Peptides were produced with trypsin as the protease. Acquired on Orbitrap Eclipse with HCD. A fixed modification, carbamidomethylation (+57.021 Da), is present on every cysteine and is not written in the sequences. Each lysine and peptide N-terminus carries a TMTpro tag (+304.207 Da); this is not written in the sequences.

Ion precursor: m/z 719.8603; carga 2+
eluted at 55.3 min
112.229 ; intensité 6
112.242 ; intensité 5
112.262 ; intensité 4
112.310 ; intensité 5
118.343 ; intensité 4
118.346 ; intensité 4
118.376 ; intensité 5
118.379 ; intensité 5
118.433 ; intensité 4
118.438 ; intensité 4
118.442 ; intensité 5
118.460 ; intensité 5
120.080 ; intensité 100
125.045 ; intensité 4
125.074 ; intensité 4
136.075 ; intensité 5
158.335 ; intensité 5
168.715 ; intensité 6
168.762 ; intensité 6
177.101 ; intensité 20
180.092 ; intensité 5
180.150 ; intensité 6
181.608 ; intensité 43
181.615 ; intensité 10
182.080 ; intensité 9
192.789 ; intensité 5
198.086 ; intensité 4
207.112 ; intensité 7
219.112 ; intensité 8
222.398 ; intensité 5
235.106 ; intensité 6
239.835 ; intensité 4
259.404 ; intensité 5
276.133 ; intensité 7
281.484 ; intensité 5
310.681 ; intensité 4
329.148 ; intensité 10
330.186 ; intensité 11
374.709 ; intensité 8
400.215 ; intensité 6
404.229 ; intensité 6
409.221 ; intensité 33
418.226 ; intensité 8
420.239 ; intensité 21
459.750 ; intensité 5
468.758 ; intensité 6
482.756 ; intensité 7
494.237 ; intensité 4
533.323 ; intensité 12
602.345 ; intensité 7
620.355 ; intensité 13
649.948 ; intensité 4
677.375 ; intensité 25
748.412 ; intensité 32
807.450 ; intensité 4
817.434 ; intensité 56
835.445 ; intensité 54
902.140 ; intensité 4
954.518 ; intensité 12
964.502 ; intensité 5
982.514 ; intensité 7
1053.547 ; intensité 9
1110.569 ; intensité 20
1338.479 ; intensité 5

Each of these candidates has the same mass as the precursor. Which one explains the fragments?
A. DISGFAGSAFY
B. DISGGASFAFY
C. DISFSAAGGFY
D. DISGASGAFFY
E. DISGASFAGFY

Choose E, DISGASFAGFY. Compare the matched b and y ions: 7 for A, 7 for B, 7 for C, 9 for D and 11 for E.

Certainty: 99%
Ion assignments: 120.08 [imm(F)]; 817.43 [b6-H2O]; 835.45 [b6]; 748.41 [b5]; 677.38 [b4]; 420.24 [b1]; 1110.57 [b9]; 620.36 [b3]; 954.52 [a7]; 533.32 [b2]; 329.15 [y2]; 1053.55 [b8]; 182.08 [y1]; 219.11 [int. FA]; 207.11 [int. SF-CO]; 982.51 [b7]; 602.35 [b3-H2O]; 276.13 [int. FAG]; 235.11 [int. SF]; 136.08 [imm(Y)]; 964.50 [b7-H2O]; 807.45 [a6]